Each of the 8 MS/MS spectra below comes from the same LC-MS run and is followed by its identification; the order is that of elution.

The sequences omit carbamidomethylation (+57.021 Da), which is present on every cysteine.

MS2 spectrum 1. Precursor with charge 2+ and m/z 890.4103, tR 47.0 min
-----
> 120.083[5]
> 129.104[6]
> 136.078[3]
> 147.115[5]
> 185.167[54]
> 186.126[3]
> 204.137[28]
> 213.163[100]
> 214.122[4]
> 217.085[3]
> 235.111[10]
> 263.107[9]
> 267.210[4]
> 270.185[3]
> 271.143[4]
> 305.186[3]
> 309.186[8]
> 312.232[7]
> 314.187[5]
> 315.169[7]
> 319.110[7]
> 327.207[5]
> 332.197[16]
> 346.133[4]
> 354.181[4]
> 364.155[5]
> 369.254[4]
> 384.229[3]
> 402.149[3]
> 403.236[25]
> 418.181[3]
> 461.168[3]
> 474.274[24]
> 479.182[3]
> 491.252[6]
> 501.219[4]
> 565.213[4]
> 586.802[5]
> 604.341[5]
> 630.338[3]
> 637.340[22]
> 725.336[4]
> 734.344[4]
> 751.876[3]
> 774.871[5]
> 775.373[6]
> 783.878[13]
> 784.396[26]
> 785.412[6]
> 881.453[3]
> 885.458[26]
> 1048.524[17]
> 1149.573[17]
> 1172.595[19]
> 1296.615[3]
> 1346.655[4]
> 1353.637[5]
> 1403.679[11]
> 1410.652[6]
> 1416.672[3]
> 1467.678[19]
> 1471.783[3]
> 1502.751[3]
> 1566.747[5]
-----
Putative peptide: DFTDEPNDEIIDATGK
How sure: 99%
Explained peaks:
204.137 y2
1172.595 y11
235.111 a2
263.107 b2
129.104 y1-H2O
491.252 y5
120.083 imm(F)
586.802 y11^2
604.341 y6
147.115 y1
364.155 b3
186.126 y2-H2O
479.182 b4
305.186 y3
1416.672 y13
Likely co-fragmented peptide: VLVGGGM[+15.9949]TYTFYAAQGK (2+), giving b2 213.163, b3 312.232, y3 332.197, b4 369.254, y4 403.236, y5 474.274, b7 630.338, y6 637.340, y8 885.458, y9 1048.524, y10 1149.573, y11 1296.615, y12 1353.637, y13 1410.652, y14 1467.678, y15 1566.747

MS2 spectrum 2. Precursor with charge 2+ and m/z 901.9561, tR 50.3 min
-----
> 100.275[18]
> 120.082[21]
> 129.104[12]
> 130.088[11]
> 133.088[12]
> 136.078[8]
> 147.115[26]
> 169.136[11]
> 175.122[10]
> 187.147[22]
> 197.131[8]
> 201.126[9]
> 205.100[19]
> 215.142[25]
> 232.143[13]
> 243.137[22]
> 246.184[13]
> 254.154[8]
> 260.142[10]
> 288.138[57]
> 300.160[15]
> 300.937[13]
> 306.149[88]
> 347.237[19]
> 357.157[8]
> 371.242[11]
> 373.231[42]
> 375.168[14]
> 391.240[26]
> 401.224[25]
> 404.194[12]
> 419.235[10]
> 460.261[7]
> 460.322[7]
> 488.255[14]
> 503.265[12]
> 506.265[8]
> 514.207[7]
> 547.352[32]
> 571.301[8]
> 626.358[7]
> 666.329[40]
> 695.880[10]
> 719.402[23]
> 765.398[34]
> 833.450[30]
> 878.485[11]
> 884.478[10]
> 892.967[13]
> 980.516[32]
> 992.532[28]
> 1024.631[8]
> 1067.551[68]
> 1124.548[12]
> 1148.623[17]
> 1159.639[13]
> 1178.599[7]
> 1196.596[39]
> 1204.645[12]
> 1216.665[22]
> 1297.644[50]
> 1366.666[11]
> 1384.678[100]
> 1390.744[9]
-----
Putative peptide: FGTISTESFNGDSLTVK
How sure: 99%
Explained peaks:
1384.678 y13
306.149 b3
1067.551 y10
288.138 b3-H2O
1297.644 y12
1196.596 y11
980.516 y9
547.352 y5
833.450 y8
391.240 a4
147.115 y1
401.224 b4-H2O
215.142 internal-TI
719.402 y7
187.147 internal-TI-CO
120.082 imm(F)
205.100 b2
347.237 y3
488.255 b5-H2O
246.184 y2
129.104 y1-H2O
1366.666 y13-H2O
130.088 y1-NH3
419.235 b4
201.126 internal-IS
197.131 internal-TI-H2O
506.265 b5
460.322 y4

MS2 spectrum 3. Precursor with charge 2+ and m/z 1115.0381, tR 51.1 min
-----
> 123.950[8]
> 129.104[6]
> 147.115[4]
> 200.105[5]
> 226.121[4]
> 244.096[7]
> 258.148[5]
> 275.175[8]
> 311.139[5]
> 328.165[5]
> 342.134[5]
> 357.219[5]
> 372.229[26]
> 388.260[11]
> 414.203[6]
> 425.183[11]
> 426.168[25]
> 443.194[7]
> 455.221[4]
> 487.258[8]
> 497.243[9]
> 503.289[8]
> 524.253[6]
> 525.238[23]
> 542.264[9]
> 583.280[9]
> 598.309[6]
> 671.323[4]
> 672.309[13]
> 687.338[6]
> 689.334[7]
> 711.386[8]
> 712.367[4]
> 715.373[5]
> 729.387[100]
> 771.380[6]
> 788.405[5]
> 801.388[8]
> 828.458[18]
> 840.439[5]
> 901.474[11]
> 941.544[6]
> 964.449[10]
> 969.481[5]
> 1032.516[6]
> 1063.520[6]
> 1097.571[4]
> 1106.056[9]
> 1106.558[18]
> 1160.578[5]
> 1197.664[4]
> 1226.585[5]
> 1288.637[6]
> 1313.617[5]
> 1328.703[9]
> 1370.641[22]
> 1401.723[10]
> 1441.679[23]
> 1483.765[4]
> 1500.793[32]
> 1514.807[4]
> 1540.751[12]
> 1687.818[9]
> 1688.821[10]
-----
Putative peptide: QAGADVFVAGSYVYNAEDPQK
How sure: 99%
Explained peaks:
372.229 y3
426.168 b5-NH3
1441.679 y13
525.238 b6-NH3
1370.641 y12
672.309 b7-NH3
1540.751 y14
425.183 b5-H2O
964.449 y8
1688.821 y15 13C
542.264 b6
1687.818 y15
487.258 y4
275.175 y2
801.388 y7
689.334 b7
244.096 internal-GAD
443.194 b5
129.104 y1-H2O
771.380 b8-NH3
687.338 y6
1063.520 y9
524.253 b6-H2O
1226.585 y10
258.148 y2-NH3
342.134 internal-EDP
1313.617 y11
200.105 b2
788.405 b8
311.139 b4-NH3
328.165 b4
226.121 internal-PQ
147.115 y1
671.323 b7-H2O

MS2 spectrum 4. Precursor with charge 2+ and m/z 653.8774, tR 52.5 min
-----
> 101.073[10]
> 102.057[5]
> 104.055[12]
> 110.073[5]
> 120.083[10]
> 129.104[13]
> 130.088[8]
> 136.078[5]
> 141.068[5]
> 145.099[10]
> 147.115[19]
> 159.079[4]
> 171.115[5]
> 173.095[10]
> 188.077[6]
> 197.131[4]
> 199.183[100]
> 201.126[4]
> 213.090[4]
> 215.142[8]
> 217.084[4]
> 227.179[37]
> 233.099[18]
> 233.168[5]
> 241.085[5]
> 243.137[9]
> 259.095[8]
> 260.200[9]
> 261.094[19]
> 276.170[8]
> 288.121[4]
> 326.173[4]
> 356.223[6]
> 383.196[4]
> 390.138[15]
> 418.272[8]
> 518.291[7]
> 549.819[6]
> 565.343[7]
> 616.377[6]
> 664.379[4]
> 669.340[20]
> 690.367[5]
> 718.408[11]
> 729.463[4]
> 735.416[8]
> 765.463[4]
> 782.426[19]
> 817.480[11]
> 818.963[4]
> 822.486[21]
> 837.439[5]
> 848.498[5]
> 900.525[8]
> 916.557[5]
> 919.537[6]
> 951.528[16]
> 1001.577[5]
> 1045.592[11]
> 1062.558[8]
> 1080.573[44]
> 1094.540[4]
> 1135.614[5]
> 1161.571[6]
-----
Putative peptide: LIEEGLSFSAIK
How sure: 99%
Explained peaks:
199.183 a2
1080.573 y10
227.179 b2
822.486 y8
147.115 y1
951.528 y9
129.104 y1-H2O
120.083 imm(F)
243.137 internal-IE
260.200 y2
418.272 y4
130.088 y1-NH3
1062.558 y10-H2O
215.142 internal-IE-CO
259.095 internal-EE
565.343 y5
356.223 b3
141.068 internal-SA-H2O
241.085 internal-EE-H2O
102.057 imm(E)
171.115 internal-GL
765.463 y7
201.126 internal-LS
159.079 internal-SA

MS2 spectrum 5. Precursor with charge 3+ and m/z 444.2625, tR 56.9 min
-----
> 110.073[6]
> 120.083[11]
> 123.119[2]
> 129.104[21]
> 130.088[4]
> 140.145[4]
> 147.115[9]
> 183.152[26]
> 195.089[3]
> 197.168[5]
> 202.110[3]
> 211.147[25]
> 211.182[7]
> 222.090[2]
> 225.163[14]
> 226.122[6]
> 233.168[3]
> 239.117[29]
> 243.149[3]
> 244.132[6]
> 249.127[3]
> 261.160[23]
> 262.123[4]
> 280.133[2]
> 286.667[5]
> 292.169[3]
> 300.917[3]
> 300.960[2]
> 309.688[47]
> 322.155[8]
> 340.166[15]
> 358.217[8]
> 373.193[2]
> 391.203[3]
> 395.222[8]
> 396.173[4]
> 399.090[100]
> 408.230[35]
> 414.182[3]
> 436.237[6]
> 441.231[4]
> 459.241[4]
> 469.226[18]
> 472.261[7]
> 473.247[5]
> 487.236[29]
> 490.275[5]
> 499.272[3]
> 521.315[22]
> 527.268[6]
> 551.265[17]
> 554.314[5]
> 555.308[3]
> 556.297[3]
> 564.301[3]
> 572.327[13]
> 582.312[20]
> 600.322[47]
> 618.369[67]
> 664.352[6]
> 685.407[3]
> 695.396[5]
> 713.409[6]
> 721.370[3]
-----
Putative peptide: THTFLLPLFNK
How sure: 99%
Explained peaks:
618.369 y5
600.322 b5
309.688 y5^2
408.230 y3
487.236 b4
239.117 b2
183.152 internal-LP-CO
211.147 internal-LP
261.160 y2
521.315 y4
129.104 y1-H2O
582.312 b5-H2O
469.226 b4-H2O
340.166 b3
572.327 a5
120.083 imm(F)
147.115 y1
358.217 internal-PLF
322.155 b3-H2O
472.261 internal-PLFN
244.132 y2-NH3
110.073 imm(H)
713.409 b6
695.396 b6-H2O
459.241 a4
262.123 internal-FN
130.088 y1-NH3
391.203 y3-NH3
499.272 internal-HTFL
243.149 y2-H2O
249.127 internal-TF

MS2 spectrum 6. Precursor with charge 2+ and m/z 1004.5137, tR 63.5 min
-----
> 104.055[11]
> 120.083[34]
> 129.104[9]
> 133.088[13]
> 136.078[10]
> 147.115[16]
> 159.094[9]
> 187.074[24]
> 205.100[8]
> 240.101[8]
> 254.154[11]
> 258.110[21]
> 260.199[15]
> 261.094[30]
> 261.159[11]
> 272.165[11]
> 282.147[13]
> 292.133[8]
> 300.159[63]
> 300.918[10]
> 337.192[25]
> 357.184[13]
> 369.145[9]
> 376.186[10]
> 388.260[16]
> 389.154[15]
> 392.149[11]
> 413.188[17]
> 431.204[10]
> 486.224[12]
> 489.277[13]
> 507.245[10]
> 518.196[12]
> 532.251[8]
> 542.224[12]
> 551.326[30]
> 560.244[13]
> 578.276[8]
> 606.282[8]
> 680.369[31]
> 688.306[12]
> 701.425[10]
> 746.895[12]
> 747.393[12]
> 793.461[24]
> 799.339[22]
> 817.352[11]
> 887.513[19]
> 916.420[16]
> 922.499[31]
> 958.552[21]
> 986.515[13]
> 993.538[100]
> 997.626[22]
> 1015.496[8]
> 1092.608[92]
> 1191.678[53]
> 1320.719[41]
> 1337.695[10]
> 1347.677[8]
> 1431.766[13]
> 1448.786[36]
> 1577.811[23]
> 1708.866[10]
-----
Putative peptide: EGIMEQEVVAEIEYQLK
How sure: 99%
Explained peaks:
993.538 y8
1092.608 y9
300.159 b3
1191.678 y10
1320.719 y11
1448.786 y12
680.369 y5
922.499 y7
551.326 y4
261.094 internal-ME
187.074 b2
793.461 y6
799.339 b7-H2O
258.110 internal-EQ
413.188 b4-H2O
388.260 y3
916.420 b8
147.115 y1
260.199 y2
389.154 internal-MEQ
282.147 b3-H2O
1431.766 y12-NH3
560.244 b5
357.184 internal-QEV
518.196 internal-MEQE
688.306 b6
486.224 internal-EQEV
104.055 imm(M)
272.165 a3
817.352 b7
431.204 b4
136.078 imm(Y)
1708.866 y14
129.104 y1-H2O
1015.496 b9
532.251 a5
292.133 internal-YQ
240.101 internal-EQ-H2O

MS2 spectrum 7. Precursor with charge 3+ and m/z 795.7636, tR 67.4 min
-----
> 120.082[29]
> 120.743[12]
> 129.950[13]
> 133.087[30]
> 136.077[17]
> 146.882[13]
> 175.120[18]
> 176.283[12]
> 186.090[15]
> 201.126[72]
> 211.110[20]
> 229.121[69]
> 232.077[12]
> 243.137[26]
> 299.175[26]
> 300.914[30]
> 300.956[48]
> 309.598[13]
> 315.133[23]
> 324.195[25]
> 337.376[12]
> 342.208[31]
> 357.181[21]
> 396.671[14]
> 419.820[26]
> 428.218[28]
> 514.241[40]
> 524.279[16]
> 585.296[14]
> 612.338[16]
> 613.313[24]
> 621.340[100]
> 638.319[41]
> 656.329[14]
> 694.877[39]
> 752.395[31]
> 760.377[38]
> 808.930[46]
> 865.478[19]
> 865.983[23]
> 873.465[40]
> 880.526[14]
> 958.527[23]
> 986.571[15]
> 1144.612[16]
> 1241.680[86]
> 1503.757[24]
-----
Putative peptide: EVLENALIDFPGTILFVSHDR
How sure: 99%
Explained peaks:
621.340 y11^2
1241.680 y11
201.126 a2
229.121 b2
808.930 y14^2
638.319 b6-H2O
873.465 y7
514.241 y4
694.877 y12^2
760.377 y6
752.395 y13^2
342.208 b3
120.082 imm(F)
428.218 internal-LENA
243.137 internal-LE
299.175 internal-NAL
324.195 b3-H2O
613.313 y5
1503.757 y13
865.983 y15^2 13C
315.133 internal-ENA
357.181 internal-LEN
211.110 b2-H2O
865.478 y15^2
175.120 y1
612.338 y11-H2O^2
1144.612 y10
186.090 internal-NA
656.329 b6
585.296 b5

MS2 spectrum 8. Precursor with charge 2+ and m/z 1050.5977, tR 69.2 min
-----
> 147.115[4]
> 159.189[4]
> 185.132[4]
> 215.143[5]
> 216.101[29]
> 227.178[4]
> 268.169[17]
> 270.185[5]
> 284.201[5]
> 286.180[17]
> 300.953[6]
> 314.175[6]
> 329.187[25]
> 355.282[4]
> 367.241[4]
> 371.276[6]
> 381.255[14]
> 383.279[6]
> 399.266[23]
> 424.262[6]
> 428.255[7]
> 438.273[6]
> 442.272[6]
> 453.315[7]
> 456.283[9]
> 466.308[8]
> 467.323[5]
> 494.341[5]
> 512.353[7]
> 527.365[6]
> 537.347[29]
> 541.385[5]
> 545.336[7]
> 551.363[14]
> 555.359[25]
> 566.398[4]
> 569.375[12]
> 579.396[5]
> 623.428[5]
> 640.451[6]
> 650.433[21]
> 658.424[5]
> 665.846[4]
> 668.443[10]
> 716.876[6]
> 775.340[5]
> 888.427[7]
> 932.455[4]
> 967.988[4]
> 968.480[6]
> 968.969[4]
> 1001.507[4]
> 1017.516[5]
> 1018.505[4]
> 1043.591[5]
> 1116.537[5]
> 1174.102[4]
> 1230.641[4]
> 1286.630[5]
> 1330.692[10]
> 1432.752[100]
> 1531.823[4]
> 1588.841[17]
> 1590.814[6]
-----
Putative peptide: IATLLGVPYEEANAIIDAVK
How sure: 99%
Explained peaks:
1432.752 y13
399.266 b4
650.433 b7-H2O
286.180 b3
268.169 b3-H2O
1588.841 y15
381.255 b4-H2O
551.363 b6-H2O
569.375 b6
668.443 b7
512.353 b5
545.336 y5
716.876 y13^2
640.451 a7
270.185 internal-LGV
215.143 internal-TL
658.424 y6
494.341 b5-H2O
284.201 internal-LLG
1043.591 y10
185.132 b2
367.241 internal-LGVP
147.115 y1
1531.823 y14
227.178 internal-LL

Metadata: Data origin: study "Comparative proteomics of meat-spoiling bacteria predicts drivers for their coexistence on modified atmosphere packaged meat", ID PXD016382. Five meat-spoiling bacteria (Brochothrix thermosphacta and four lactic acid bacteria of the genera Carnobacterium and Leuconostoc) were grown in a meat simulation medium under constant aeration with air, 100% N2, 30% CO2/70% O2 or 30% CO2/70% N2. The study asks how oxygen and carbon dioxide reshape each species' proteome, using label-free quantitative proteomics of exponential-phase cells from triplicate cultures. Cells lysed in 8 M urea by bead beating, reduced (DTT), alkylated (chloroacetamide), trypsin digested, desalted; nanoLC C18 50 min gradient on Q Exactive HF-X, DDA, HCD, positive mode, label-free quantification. Sample details: material: bacterial cells; medium: meat simulation medium; time: exponential growth phase. Cleaved with trypsin. How were the spectra acquired? On Q Exactive HF-X, using HCD.